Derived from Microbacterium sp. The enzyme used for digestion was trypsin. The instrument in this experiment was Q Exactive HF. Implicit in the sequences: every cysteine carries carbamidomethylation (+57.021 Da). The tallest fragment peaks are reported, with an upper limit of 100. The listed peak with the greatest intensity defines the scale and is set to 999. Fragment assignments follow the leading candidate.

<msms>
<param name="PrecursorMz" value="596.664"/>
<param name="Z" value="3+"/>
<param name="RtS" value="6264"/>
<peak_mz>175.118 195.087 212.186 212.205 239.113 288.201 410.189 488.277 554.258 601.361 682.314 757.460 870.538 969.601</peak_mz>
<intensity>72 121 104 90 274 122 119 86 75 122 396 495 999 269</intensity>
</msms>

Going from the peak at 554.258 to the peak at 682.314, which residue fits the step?
The gap comes to 128.056. The residue that fits is glutamine (Q), residue mass 128.059.

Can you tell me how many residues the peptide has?
Residues: 16.

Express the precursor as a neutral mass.
That works out to 1786.970 Da: (m/z − 1.00728) × 3.

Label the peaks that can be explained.
y(1)	175.12
y(2)	288.20
y(4)	488.28
y(5)	601.36
y(7)	757.46
y(8)	870.54
y(9)	969.60
b(2)	239.11
b(5)	554.26
b(6)	682.31
b(7)++	410.19

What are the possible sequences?
THDSLQHVLGVIAELR
Reliability: near certain, 99%
Other contenders: none